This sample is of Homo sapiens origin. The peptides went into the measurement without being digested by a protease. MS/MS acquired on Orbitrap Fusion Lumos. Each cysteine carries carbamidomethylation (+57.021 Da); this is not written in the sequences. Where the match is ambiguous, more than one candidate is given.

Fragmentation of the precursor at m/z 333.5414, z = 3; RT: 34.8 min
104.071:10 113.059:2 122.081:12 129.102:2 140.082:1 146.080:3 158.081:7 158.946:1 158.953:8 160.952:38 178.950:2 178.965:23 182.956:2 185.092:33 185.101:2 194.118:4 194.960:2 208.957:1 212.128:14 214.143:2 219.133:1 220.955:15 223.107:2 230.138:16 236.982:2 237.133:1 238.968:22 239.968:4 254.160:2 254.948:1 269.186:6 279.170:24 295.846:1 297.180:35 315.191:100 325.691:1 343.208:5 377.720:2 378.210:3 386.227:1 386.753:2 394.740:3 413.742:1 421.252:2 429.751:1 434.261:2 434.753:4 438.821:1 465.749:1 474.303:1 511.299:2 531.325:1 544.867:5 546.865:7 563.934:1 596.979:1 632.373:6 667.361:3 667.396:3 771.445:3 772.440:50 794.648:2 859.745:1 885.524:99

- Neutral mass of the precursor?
  Result 997.602 Da; calc: (m/z − 1.00728) × 3.

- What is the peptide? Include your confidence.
  1. IPRTGVRSL, probability 0.99

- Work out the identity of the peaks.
  219.133 y2 | 295.846 y8^3+ | 386.227 y7-17^2+ | 394.740 y7^2+ | 434.261 b8^2+ | 434.753 y8-17^2+ | 474.303 y4 | 531.325 y5 | 632.373 y6 | 771.445 y7-17 | 885.524 y8